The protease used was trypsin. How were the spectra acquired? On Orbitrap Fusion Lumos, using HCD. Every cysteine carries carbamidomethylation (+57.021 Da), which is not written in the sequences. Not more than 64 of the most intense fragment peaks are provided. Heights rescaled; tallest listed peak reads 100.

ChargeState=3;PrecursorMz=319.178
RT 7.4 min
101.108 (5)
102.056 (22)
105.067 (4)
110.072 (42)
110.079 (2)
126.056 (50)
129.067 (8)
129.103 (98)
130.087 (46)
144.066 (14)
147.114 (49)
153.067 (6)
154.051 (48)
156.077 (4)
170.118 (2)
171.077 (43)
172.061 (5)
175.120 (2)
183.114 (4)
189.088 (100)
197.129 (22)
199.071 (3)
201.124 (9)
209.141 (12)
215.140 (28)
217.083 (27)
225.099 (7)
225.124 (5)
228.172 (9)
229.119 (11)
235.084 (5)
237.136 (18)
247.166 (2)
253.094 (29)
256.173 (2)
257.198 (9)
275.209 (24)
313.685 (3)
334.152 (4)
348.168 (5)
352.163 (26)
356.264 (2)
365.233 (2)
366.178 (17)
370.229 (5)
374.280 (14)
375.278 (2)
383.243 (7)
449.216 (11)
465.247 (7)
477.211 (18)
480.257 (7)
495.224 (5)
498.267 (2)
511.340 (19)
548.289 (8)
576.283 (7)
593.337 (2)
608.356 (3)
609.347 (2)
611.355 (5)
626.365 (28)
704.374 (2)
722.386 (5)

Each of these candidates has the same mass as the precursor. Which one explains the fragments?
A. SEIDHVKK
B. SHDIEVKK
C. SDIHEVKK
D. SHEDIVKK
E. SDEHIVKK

A = SEIDHVKK.

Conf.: 99%
Fragment ions: 189.088 -> a2 | 129.103 -> y1-H2O | 147.114 -> y1 | 130.087 -> y1-NH3 | 110.072 -> imm H | 626.365 -> y5 | 217.083 -> b2 | 352.163 -> int DHV | 275.209 -> y2 | 102.056 -> imm E | 511.340 -> y4 | 366.178 -> int IDH | 374.280 -> y3 | 257.198 -> y2-H2O | 480.257 -> int DHVK | 465.247 -> int IDHV | 101.108 -> imm K | 370.229 -> y6^2 | 495.224 -> int EIDH | 313.685 -> y5^2 | 199.071 -> b2-H2O | 608.356 -> y5-H2O | 365.233 -> int HVK | 256.173 -> y4^2